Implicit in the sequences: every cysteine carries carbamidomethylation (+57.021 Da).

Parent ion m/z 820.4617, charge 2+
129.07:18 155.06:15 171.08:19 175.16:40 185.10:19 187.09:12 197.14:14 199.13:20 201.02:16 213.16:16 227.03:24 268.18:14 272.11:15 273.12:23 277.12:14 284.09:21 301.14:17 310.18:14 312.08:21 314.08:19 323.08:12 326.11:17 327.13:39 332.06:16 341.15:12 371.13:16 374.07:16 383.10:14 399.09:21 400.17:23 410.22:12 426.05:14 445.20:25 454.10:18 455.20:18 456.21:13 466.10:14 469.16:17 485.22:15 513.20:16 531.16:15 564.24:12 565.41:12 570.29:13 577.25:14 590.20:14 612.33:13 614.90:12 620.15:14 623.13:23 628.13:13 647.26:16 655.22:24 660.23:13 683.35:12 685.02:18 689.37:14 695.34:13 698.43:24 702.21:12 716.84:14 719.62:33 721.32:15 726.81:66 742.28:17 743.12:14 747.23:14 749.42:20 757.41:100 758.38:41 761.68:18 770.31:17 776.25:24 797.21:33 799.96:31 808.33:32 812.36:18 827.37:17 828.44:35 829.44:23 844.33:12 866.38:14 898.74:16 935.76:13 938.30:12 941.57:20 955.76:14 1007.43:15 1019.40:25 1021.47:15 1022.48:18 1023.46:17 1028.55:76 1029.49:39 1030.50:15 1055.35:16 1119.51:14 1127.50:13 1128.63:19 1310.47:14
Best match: LVNWVSIAPPSTSIR - 99%
Precursor error: -0.3 ppm | Bonds covered: 9 of 14 | Protein match: tRNA-specific 2-thiouridylase MnmA (mnmA, Q118B7) | Residues: 278-292 | Order not shown by the fragments: L1-V2, P10-I14
Peak assignments: {"y7": 757.41, "y10": 1028.55, "y7 iso1": 758.38, "y1": 175.16, "b3": 327.13, "y10 iso1": 1029.49, "y8": 828.44, "y8 iso1": 829.44, "y9": 941.57, "a2": 185.10, "b7": 812.36, "b2": 213.16, "b4": 513.20, "a4": 485.22, "b3-NH3": 310.18, "b5": 612.33, "y6": 660.23, "y11": 1127.50}

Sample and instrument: Taxon: Trichodesmium erythraeum IMS101. Recorded for this sample: strain: IMS101. The proteins underwent trypsin digestion. Source instrument: Orbitrap Fusion. Fragments were measured at unit resolution, so match them within 0.5 m/z.